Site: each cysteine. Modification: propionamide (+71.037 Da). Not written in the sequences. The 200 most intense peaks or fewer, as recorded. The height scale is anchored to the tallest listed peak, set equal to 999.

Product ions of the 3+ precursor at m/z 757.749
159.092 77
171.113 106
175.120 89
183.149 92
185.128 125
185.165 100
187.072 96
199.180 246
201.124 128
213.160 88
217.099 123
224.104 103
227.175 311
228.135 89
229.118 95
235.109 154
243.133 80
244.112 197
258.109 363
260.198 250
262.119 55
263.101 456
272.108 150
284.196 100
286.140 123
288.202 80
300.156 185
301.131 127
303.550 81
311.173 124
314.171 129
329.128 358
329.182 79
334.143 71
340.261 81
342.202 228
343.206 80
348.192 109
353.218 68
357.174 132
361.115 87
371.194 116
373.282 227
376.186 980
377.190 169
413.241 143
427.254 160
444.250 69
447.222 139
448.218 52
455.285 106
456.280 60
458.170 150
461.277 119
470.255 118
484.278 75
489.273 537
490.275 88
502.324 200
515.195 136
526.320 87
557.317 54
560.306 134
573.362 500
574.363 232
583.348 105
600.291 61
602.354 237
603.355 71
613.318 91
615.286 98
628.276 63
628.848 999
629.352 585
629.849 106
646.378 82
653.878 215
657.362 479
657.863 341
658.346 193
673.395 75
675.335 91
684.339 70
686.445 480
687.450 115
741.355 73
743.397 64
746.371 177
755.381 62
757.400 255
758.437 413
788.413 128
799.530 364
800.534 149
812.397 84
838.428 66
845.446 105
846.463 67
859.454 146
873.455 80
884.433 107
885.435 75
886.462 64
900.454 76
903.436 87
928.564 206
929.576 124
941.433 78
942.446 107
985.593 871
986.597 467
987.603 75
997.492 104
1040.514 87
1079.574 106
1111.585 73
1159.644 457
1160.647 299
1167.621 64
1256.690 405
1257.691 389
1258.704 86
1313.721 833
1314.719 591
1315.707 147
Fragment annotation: 260.198 -> y2; 373.282 -> y3; 502.324 -> y4; 573.362 -> y5; 686.445 -> y6; 799.530 -> y7; 928.564 -> y8; 985.593 -> y9; 1159.644 -> y10; 1256.690 -> y11; 628.848 -> y11++; 1313.721 -> y12; 657.362 -> y12++; 263.101 -> b2; 376.186 -> b3; 489.273 -> b4; 602.354 -> b5; 673.395 -> b6; 788.413 -> b7; 859.454 -> b8; 456.280 -> y8-NH3++; 235.109 -> a2; 348.192 -> a3; 461.277 -> a4; 574.363 -> a5; 171.113 -> internal AV; 185.128 -> internal IA; 187.072 -> internal AD; 199.180 -> internal IL-CO; 201.124 -> internal DI-CO; 227.175 -> internal IL; 228.135 -> internal AVG; 229.118 -> internal DI; 243.133 -> internal EL; 244.112 -> internal PC-CO; 258.109 -> internal ADA; 272.108 -> internal PC; 286.140 -> internal DAV; 300.156 -> internal IAD; 314.171 -> internal LAE; 329.128 -> internal GPC; 340.261 -> internal ILI; 342.202 -> internal DIL; 361.115 -> internal CGE; 371.194 -> internal IADA; 413.241 -> internal LIAD; 427.254 -> internal ELLA; 455.285 -> internal DILI; 458.170 -> internal PCGE; 684.339 -> internal PCGELL; 343.206 -> internal DIL iso1; 377.190 -> b3 iso1; 490.275 -> b4 iso1; 603.355 -> b5 iso1; 629.352 -> y11++ iso1; 629.849 -> y11++ iso2; 657.863 -> y12++ iso1; 687.450 -> y6 iso1; 800.534 -> y7 iso1; 929.576 -> y8 iso1; 986.597 -> y9 iso1; 987.603 -> y9 iso2; 1160.647 -> y10 iso1; 1257.691 -> y11 iso1; 1258.704 -> y11 iso2; 1314.719 -> y12 iso1
Likeliest peptide: FDILIADAVGPCGELLAELLK
Certainty: confident, 99%
PTMs: only the fixed ones; Cleavages seen: 18 of 20; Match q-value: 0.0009; Neutral mass: 2270.225 Da; Order not shown by the fragments: F1-D2, L20-K21

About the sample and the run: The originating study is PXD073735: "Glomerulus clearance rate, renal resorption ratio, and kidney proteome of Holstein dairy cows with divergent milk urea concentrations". This one is from Bos taurus. Experimental condition: strain: German Holstein; material: kidney cortex and medulla; medium: total mixed ration, 15% crude protein. The sample was digested using trypsin. Instrument: Q Exactive HF.